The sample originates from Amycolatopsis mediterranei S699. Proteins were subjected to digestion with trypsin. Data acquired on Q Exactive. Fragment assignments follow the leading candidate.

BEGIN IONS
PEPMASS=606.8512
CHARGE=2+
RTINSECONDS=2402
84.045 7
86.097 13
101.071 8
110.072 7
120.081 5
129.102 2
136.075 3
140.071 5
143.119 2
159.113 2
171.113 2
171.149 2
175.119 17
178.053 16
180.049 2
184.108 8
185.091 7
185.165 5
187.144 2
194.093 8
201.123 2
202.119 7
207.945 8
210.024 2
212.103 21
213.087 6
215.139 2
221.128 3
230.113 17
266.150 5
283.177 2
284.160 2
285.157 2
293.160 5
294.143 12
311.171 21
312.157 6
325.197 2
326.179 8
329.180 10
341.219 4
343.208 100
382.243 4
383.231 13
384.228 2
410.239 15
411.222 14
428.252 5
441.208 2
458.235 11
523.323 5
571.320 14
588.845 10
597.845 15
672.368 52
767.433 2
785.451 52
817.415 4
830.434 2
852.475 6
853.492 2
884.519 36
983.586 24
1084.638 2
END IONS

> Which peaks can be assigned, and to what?
m/z 84.045: imm. Q-17
m/z 86.097: imm. L/I
m/z 101.071: a1
m/z 175.119: y1
m/z 187.144: internal LT-28
m/z 201.123: internal TV
m/z 202.119: a2
m/z 212.103: b2-18
m/z 213.087: b2-17
m/z 215.139: internal LT
m/z 230.113: b2
m/z 311.171: b3-18
m/z 312.157: b3-17
m/z 325.197: y3-18
m/z 326.179: y3-17
m/z 329.180: b3
m/z 343.208: y3
m/z 410.239: b4-18
m/z 411.222: b4-17
m/z 428.252: b4
m/z 441.208: y4-17
m/z 458.235: y4
m/z 523.323: b5-18
m/z 571.320: y5
m/z 597.845: precursor-18^2+
m/z 672.368: y6
m/z 767.433: y7-18
m/z 785.451: y7
m/z 852.475: b8-18
m/z 884.519: y8
m/z 983.586: y9
m/z 1084.638: y10

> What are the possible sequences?
QTVVLTIDPAR - secure, 99%

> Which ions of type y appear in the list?
y1, y3, y4, y5, y6, y7, y8, y9 and y10.

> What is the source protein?
Anion-transporting ATPase (RAM_45415, A0A9R0UE75), residues 45 to 55.

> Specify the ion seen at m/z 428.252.
m/z 428.252 = b4; the first 4 residues (QTVV), charge 1+.

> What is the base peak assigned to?
For m/z 343.208, the assignment is y3: the last 3 residues (PAR), charge 1+.